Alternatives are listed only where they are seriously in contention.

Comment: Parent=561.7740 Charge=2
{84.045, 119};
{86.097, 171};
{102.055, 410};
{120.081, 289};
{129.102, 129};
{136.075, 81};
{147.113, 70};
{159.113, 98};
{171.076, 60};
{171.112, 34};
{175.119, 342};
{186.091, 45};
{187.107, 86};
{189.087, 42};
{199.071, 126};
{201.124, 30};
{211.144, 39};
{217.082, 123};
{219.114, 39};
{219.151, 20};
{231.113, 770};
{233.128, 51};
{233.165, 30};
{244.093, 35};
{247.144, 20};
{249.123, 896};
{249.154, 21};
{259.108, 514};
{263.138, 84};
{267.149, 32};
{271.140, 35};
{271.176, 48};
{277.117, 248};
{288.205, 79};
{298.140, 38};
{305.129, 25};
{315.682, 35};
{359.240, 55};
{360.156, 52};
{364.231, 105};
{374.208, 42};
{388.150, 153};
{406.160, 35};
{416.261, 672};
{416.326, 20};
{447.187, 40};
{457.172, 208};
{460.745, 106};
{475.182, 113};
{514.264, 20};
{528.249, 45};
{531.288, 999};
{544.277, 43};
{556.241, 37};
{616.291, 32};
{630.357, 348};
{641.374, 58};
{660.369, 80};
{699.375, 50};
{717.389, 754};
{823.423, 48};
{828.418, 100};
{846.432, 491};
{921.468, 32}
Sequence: EFESVDGALR, probability 99%
Mods: none; Precursor mass error: -1.7 ppm; Share of listed intensity explained: 74%; Cleavages seen: 8 of 9; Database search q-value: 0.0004; Protein match: Beta-ureidopropionase (PSYICH_LOCUS4799, A0A9P0G6J3); Species: Psylliodes chrysocephalus; Observed mass: 1121.533 Da
Fragment annotation: y5 = 531.288 | a2 = 249.123 | y7 = 717.389 | y4 = 416.261 | b2-H2O = 259.108 | y8 = 846.432 | a1 = 102.055 | y6 = 630.357 | y1 = 175.119 | immonium F = 120.081 | b2 = 277.117 | immonium L/I = 86.097 | b3-H2O = 388.150 | internal-ES-H2O = 199.071 | internal-ES = 217.082 | immonium E-H2O = 84.045 | b4-H2O = 475.182 | y8-H2O = 828.418 | internal-SV-CO = 159.113 | internal-SV = 187.107 | y2 = 288.205 | y3 = 359.240 | y7-H2O = 699.375 | y2-NH3 = 271.176 | internal-ES-CO = 189.087 | b3 = 406.160 | y6^2+ = 315.682 | internal-DGA = 244.093 | y5-NH3 = 514.264

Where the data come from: Source organism: Psylliodes chrysocephalus. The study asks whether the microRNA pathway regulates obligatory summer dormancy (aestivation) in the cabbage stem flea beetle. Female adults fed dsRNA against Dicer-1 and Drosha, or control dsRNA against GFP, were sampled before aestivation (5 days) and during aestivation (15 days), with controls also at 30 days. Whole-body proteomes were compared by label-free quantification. Experimental condition: material: whole body, adult females (pool of 4). The digestion used trypsin. Precursors were fragmented using HCD; instrument: Q Exactive.